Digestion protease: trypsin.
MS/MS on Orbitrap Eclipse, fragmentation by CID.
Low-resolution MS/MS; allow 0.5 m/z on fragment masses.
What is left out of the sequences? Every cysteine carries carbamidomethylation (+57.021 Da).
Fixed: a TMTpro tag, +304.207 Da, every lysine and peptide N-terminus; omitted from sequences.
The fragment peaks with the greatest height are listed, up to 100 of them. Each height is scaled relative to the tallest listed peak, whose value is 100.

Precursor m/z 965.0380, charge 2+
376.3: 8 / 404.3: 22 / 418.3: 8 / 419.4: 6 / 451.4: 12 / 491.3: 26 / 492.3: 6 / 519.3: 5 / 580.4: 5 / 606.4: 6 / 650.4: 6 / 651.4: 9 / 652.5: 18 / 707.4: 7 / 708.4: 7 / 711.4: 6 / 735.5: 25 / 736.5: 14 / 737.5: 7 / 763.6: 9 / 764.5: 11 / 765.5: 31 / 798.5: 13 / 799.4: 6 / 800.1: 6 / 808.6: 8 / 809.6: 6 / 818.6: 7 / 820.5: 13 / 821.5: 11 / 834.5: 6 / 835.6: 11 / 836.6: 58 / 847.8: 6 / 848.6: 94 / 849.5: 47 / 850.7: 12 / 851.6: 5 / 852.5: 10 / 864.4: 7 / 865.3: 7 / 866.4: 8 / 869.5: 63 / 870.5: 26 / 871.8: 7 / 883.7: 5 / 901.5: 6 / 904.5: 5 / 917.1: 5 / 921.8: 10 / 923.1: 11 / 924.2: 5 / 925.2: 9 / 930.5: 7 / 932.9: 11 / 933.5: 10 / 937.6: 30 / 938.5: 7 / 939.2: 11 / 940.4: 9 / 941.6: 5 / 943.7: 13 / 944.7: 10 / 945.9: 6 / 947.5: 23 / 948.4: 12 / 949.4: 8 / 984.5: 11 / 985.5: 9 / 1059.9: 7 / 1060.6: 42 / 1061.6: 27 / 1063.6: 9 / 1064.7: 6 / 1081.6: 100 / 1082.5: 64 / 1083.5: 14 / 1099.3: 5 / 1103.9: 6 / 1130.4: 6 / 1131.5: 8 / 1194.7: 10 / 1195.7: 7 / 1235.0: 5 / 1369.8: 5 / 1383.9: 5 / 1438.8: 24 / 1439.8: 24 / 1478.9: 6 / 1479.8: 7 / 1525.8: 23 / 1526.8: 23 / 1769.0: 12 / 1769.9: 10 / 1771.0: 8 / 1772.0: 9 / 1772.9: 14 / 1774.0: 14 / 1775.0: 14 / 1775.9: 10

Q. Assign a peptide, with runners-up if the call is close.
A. VSPFLPDASMEK, probability 99%

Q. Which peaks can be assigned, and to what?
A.
- a1, 376.3
- b1, 404.3
- y1, 451.4
- b2, 491.3
- b2 iso1, 492.3
- y2, 580.4
- a4, 707.4
- y3, 711.4
- b4, 735.5
- b4 iso1, 736.5
- y11²⁺, 763.6
- y4, 798.5
- y4 iso1, 799.4
- a5, 820.5
- b5, 848.6
- b5 iso1, 849.5
- y5-NH3, 852.5
- y5, 869.5
- y5 iso1, 870.5
- y6, 984.5
- y6 iso1, 985.5
- b7, 1060.6
- b7 iso1, 1061.6
- y7-H2O, 1063.6
- y7, 1081.6
- y7 iso1, 1082.5
- b8, 1131.5
- y8, 1194.7
- y8 iso1, 1195.7
- y10, 1438.8
- y10 iso1, 1439.8
- b11, 1478.9
- b11 iso1, 1479.8
- y11, 1525.8
- y11 iso1, 1526.8

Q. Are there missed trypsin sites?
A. Missed sites: 0.

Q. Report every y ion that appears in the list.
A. y1, y2, y3, y4, y5, y6, y7, y8, y10 and y11.